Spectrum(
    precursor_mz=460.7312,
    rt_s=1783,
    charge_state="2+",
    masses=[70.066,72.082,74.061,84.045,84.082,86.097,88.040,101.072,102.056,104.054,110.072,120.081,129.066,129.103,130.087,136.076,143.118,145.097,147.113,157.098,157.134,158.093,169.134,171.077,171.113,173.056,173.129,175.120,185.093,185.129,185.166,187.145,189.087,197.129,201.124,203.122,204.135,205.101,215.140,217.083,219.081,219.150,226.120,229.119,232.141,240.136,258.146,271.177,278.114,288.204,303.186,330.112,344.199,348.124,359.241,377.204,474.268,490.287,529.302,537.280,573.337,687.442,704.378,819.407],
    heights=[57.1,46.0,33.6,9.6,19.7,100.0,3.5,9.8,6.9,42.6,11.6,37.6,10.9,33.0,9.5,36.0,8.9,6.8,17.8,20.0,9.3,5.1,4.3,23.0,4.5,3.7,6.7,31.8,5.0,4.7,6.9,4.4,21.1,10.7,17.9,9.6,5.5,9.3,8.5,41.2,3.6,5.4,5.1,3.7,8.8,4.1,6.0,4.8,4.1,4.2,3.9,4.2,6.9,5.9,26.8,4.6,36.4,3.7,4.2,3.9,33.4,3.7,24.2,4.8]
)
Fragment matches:
- 175.120: y1
- 288.204: y2
- 359.241: y3
- 474.268: y4
- 573.337: y5
- 704.378: y6
- 819.407: y7
- 217.083: b2
- 348.124: b3
- 158.093: y1-NH3
- 271.177: y2-NH3
- 330.112: b3-H2O
- 74.061: a1
- 189.087: a2
- 157.134: internal AL-CO
- 185.129: internal AL
- 72.082: V immonium
- 86.097: L/I immonium
- 88.040: D immonium
- 104.054: M immonium
Assignment: TDMVDALR
Probability correct: 99%
Modifications: none | Elemental formula: C37H65N11O14S | Precursor mass error: +4.9 ppm | Explained intensity: 50% | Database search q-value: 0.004 | Neutral mass: 919.448 Da

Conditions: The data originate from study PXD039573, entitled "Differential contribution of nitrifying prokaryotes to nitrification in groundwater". The study asks how complete ammonia oxidizers (comammox Nitrospira), ammonia-oxidizing bacteria and archaea contribute to nitrification in oligotrophic carbonate-rock groundwater with different ammonium and oxygen levels. Metaproteomics of filtered groundwater biomass from four wells (oxic and oxygen-deficient aquifers) was used to confirm in situ expression of nitrification proteins, alongside qPCR, amplicon, metagenomic and 15N-incubation data. Protease for the digest: trypsin. Precursors were fragmented using HCD; instrument: Q Exactive HF.